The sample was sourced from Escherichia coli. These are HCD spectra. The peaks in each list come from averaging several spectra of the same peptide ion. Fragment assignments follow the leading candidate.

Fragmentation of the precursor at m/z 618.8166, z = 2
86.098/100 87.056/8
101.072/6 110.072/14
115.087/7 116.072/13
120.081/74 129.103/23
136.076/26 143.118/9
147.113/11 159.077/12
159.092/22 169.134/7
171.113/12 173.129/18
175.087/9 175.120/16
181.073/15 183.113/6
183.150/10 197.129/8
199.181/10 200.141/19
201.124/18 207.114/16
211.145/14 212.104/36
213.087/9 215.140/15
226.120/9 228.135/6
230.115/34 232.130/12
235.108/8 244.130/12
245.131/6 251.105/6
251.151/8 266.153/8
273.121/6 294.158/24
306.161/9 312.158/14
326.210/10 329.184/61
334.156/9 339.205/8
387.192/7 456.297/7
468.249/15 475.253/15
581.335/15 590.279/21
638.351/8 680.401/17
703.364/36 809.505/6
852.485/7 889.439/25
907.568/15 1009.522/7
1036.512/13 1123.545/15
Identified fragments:
- y1+, 147.113
- y4+, 475.253
- y5+, 590.279
- y6+, 703.364
- y7+, 889.439
- y8+, 1036.512
- y9+, 1123.545
- b2+, 201.124
- y1-H2O+, 129.103
- y3-NH3+, 387.192
- b2-H2O+, 183.113
- a2+, 173.129
- immonium L/I, 86.098
- immonium Q, 101.072
- immonium F, 120.081
- immonium W, 159.092
Leading candidate: ISFWLDAQEK
Match probability: 99%
Other contenders: none found
Elemental formula: C58H85N13O17
Intensity explained: 39%
Bond coverage: 7 of 9